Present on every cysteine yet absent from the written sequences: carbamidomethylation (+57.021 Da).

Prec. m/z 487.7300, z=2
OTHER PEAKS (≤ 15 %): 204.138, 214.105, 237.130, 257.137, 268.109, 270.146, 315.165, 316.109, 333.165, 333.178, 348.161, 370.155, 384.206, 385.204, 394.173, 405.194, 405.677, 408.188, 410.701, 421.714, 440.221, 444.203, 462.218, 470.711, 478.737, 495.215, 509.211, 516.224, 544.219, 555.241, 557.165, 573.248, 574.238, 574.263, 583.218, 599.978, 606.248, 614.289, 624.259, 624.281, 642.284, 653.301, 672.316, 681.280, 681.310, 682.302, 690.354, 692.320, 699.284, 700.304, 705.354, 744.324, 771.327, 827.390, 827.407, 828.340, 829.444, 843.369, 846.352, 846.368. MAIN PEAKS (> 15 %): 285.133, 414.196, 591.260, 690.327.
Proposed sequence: FHVEEEGK, probability 98%
Modified residues: none | Mass error: -5.2 ppm | Share of listed intensity explained: 70% | Order taken from the database: none
Fragment ions: y2 = 204.138, y3 = 333.178, y4 = 462.218, y5 = 591.260, y6 = 690.327, y7 = 827.390, y7^2 = 414.196, b2 = 285.133, b3 = 384.206, b5 = 642.284, b6 = 771.327, b7 = 828.340, y3-18 = 315.165, y4-18 = 444.203, y5-18 = 573.248, y5-17 = 574.238, y6-18 = 672.316, y7-18^2 = 405.194, b5-18 = 624.281, b7-18^2 = 405.677, a2 = 257.137, a5 = 614.289, HVEE internal = 495.215

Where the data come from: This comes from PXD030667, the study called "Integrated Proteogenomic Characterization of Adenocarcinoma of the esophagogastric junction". The sample was sourced from Homo sapiens. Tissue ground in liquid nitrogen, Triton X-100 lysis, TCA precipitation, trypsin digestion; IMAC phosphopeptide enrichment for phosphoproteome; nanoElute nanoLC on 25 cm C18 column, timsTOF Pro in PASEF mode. The enzyme used for digestion was trypsin.